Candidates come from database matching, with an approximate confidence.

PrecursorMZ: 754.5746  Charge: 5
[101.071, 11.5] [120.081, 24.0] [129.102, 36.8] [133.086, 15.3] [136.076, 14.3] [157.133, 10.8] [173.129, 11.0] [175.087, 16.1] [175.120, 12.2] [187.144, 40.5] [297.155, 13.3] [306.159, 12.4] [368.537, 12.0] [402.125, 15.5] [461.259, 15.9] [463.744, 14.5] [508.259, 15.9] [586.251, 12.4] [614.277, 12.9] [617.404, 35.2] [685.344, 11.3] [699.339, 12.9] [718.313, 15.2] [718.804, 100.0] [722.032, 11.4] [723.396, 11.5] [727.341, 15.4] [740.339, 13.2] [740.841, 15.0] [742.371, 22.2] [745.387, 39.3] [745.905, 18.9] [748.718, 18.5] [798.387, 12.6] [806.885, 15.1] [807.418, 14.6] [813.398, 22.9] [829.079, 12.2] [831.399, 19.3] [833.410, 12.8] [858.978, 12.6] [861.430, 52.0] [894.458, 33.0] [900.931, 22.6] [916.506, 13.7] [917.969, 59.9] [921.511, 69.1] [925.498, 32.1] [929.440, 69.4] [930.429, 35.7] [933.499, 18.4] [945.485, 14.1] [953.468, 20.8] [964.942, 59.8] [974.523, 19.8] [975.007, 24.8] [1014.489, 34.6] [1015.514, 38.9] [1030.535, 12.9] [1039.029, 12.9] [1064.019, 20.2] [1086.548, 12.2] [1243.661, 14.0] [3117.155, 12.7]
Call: TIMQAAQSIALGDNDIVVAGGMENMSMVPHYVHLR
Certainty: probable, 90%
Mods: none; Chemical formula: C161H262N46O50S4; Calculated monoisotopic mass: 3767.8256 Da; Share of listed intensity explained: 38%; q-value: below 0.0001; Species: Cellulophaga lytica; Precursor neutral mass: 3767.837 Da; Stretches of unproven order: T1-S8, I9-A10, L11-I16, G21-M22, M25-V28, P29-L34
What each peak is: imm(Q) (101.071) | imm(Y) (136.076) | y1 (175.120) | a2 (187.144) | int(GDND) (402.125) | y7++ (461.259) | y11++ (685.344) | b7-NH3 (727.341) | y12++ (742.371) | y13-NH3++ (798.387) | y13++ (806.885) | y6-NH3 (807.418) | b8-H2O (813.398) | b8 (831.399) | y15++ (900.931) | y7 (921.511) | y16++ (929.440) | y17++ (964.942) | y18++ (1014.489) | b10 (1015.514) | y19++ (1064.019)

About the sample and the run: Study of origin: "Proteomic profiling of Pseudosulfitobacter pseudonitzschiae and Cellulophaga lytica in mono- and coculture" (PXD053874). The study's record names Cellulophaga lytica and Pseudosulfitobacter pseudonitzschiae. Sample details: material: cells from agar colonies; medium: RMAR agar (1.2% agar). Enzymatic digestion was performed using trypsin. The fragmentation method was HCD, and the measurements were made on Orbitrap Exploris 480.